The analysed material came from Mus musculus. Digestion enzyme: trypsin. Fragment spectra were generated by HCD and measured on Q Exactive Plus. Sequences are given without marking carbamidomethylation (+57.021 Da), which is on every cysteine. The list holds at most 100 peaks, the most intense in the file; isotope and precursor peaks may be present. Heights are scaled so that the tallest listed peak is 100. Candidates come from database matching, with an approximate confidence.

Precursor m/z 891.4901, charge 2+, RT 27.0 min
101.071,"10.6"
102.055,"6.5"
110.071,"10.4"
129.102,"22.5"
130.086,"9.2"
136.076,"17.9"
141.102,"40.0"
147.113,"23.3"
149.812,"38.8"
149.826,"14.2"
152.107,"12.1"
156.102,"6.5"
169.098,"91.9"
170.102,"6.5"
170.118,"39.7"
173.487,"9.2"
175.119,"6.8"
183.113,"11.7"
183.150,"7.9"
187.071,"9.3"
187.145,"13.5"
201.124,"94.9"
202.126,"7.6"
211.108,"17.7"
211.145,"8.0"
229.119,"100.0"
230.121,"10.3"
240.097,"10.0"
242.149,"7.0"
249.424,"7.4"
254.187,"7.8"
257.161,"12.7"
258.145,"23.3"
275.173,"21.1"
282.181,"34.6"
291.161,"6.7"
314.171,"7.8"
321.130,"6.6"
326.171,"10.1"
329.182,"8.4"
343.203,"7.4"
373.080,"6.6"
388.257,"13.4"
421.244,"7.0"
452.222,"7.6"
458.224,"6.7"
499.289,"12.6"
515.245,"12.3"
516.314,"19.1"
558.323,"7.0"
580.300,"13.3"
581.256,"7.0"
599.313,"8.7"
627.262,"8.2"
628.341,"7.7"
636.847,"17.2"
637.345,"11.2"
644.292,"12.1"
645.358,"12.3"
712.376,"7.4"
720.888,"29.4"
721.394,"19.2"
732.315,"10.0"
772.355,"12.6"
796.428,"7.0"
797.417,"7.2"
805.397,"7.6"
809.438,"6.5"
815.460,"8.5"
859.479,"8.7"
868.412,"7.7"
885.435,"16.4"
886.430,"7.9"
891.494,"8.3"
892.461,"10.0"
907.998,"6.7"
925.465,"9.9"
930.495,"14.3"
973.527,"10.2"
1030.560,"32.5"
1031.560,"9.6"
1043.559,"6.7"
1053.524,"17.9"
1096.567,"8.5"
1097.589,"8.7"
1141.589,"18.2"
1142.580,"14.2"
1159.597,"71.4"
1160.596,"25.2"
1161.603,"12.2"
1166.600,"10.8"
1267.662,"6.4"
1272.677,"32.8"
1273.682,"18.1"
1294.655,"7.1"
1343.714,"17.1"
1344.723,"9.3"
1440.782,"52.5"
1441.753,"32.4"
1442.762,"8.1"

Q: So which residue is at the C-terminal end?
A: It is lysine (K).

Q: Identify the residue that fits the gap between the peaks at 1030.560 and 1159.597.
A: A difference of 129.037 is observed; it matches glutamate (E), residue mass 129.043.

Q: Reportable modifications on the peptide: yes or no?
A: Yes. Modification(s): hydroxyisobutyrylation on K10.

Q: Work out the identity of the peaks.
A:
- 101.071: Q immonium
- 102.055: a1
- 129.102: y1-18
- 130.086: y1-17
- 141.102: internal PA-28
- 147.113: y1
- 169.098: internal PA
- 170.102: internal PA M+1
- 183.150: internal LP-28
- 187.071: internal EG
- 201.124: a2
- 202.126: a2 M+1
- 211.108: b2-18
- 211.145: internal LP
- 229.119: b2
- 230.121: b2 M+1
- 242.149: internal QI
- 257.161: y2-18
- 258.145: y2-17
- 275.173: y2
- 282.181: internal LPA
- 314.171: internal ALE
- 329.182: internal NK(hib)
- 388.257: y3
- 421.244: b4-18
- 458.224: internal NK(hib)E
- 499.289: y4-17
- 515.245: internal EGNK(hib)
- 516.314: y4
- 580.300: y9(2+)
- 628.341: y5-17
- 636.847: y10(2+)
- 637.345: y10(2+) M+1
- 645.358: y5
- 712.376: y12-17(2+)
- 720.888: y12(2+)
- 721.394: y12(2+) M+1
- 809.438: b8
- 859.479: y6
- 973.527: y7
- 1030.560: y8
- 1031.560: y8 M+1
- 1141.589: y9-18
- 1159.597: y9
- 1160.596: y9 M+1
- 1161.603: y9 M+2
- 1272.677: y10
- 1273.682: y10 M+1
- 1343.714: y11
- 1344.723: y11 M+1
- 1440.782: y12

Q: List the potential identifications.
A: EVLPALEGNK(hib)EQIQK
Match confidence: 0.90
Could also be: none found